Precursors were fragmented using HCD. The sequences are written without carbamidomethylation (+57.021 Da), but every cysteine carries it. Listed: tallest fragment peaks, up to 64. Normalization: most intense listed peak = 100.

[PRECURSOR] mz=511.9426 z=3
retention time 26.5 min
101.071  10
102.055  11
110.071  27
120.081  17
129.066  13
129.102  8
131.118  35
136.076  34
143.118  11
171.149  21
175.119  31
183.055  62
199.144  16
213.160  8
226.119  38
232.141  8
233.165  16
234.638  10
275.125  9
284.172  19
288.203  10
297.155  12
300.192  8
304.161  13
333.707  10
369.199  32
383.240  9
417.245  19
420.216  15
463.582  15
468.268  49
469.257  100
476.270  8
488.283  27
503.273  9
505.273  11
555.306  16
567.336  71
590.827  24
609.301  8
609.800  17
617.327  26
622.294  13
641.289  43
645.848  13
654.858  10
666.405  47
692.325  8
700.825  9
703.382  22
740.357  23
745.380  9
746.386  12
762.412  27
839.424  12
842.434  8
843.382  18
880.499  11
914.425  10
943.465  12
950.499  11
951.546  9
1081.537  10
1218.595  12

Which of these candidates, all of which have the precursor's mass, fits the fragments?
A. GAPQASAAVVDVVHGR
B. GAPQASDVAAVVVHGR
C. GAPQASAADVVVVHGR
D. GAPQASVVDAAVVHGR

C (GAPQASAADVVVVHGR).

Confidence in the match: 99%
Peak identities: [(469.257, "y(14)+++"), (567.336, "y(5)+"), (468.268, "y(4)+"), (666.405, "y(6)+"), (226.119, "b(3)+"), (369.199, "y(3)+"), (175.119, "y(1)+"), (110.071, "immonium H"), (590.827, "y(12)++"), (703.382, "y(14)++"), (284.172, "y(5)++"), (555.306, "y(11)++"), (645.848, "y(13)-H2O++"), (129.066, "b(2)+"), (297.155, "int APQ"), (880.499, "y(8)+"), (101.071, "a(2)+"), (333.707, "y(6)++"), (654.858, "y(13)++"), (234.638, "y(4)++"), (383.240, "y(7)++"), (951.546, "y(9)+"), (503.273, "y(10)-NH3++"), (476.270, "y(9)++"), (232.141, "y(2)+")]